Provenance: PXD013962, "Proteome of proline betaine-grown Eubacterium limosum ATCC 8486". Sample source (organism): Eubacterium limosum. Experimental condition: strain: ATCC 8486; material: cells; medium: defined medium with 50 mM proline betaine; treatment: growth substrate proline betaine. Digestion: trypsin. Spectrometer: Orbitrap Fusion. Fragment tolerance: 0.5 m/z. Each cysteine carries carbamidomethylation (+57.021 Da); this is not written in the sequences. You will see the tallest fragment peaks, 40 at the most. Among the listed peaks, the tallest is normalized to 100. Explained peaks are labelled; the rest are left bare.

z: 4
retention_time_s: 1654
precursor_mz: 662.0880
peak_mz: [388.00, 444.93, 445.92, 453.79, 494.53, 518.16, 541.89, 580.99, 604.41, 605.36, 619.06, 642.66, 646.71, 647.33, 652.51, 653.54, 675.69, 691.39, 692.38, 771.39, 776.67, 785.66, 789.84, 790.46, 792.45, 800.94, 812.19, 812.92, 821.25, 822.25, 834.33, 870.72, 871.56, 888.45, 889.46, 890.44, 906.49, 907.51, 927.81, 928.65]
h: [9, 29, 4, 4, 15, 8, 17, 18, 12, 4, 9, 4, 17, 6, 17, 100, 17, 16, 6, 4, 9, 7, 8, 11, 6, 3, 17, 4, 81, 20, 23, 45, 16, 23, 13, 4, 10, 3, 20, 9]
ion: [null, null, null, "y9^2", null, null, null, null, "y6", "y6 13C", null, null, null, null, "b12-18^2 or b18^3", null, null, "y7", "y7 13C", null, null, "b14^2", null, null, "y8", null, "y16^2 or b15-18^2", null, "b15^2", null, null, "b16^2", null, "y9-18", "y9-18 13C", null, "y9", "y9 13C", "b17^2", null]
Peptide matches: {"LFNSISSHHGLQFTAVNTSDTAAVK": 0.90}
Elemental formula: C116H181N33O38
Monoisotopic mass: 2644.3245 Da
Explained intensity: 44%
Bond coverage: 6 of 24
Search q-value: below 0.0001
Precursor neutral mass: 2644.323 Da
Residues the ladder does not order: L1-T14, D20-K25